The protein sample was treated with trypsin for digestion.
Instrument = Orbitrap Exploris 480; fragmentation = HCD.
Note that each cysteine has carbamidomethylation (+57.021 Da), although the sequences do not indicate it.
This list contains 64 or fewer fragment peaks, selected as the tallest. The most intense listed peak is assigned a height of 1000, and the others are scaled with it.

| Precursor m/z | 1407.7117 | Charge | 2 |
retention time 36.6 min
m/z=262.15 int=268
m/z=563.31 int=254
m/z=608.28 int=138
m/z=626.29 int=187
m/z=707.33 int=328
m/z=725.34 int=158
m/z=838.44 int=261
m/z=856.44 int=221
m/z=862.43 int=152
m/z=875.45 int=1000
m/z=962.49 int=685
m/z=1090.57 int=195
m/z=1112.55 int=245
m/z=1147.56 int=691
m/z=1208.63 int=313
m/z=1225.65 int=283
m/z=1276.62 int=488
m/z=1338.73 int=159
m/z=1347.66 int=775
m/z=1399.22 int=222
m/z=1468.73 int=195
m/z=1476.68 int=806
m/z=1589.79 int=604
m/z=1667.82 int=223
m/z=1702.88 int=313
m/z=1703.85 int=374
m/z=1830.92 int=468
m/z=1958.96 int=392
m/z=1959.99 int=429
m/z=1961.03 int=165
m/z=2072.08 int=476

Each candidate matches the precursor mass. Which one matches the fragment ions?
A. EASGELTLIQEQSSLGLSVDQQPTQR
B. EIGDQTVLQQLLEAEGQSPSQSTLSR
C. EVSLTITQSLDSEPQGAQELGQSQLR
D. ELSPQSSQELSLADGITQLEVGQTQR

Pick B, EIGDQTVLQQLLEAEGQSPSQSTLSR. Per candidate, the matched b and y ions number 0 for A, 18 for B, 0 for C and 0 for D.

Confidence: 99%
Ion assignments: y2 262.15 | y5 563.31 | b7-18 725.34 | b8-18 838.44 | b8 856.44 | y8 875.45 | y9 962.49 | b10 1112.55 | y11 1147.56 | b11-17 1208.63 | b11 1225.65 | y12 1276.62 | b12 1338.73 | y13 1347.66 | parent-17^2+ 1399.22 | y14 1476.68 | y15 1589.79 | b15 1667.82 | y16 1702.88 | y17 1830.92 | y18 1958.96 | y19 2072.08